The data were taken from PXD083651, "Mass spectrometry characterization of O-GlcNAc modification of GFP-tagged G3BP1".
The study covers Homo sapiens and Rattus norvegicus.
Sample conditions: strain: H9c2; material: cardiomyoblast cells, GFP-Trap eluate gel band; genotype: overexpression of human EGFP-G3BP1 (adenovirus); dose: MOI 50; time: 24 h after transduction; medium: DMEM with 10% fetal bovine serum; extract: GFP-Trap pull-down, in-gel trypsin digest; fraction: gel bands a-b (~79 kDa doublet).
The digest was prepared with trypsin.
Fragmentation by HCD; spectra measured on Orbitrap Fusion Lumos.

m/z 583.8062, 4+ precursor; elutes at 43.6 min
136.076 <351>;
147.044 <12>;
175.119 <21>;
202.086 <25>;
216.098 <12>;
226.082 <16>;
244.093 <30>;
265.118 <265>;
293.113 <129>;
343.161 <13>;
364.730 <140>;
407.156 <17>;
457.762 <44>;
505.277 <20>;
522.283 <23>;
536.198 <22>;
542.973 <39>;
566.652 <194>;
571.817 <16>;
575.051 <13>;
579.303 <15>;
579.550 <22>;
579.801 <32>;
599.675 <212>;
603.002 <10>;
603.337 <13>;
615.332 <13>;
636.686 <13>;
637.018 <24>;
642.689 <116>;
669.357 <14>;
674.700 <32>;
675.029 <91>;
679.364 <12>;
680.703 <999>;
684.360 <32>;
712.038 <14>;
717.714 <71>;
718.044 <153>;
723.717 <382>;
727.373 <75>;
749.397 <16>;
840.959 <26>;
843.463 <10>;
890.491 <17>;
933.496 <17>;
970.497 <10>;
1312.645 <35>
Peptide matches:
#1 YENEVALRQSVEADINGLRR, confident, 99%
Precursor error: +1.1 ppm
Matched intensity: 82%
Precursor neutral mass: 2331.196 Da
Order not shown by the fragments: A13-D14, I15-R19
Annotation: y1 175.119, y6++ 364.730, y8++ 457.762, y9++ 522.283, y10++ 571.817, y11++ 615.332, y12++ 679.364, y13+++ 505.277, y14+++ 542.973, y15+++ 566.652, y16+++ 599.675, y17+++ 642.689, y18+++ 680.703, y19+++ 723.717, b2 293.113, b3 407.156, b4 536.198, y15-NH3++ 840.959, y16-NH3++ 890.491, a2 265.118, precursor-H2O++++ 579.303, precursor-NH3++++ 579.550, int(QS) 216.098, int(EN-H2O) 226.082, int(EN) 244.093, int(NEV) 343.161, imm Y 136.076, precursor-NH3++++ isotope 579.801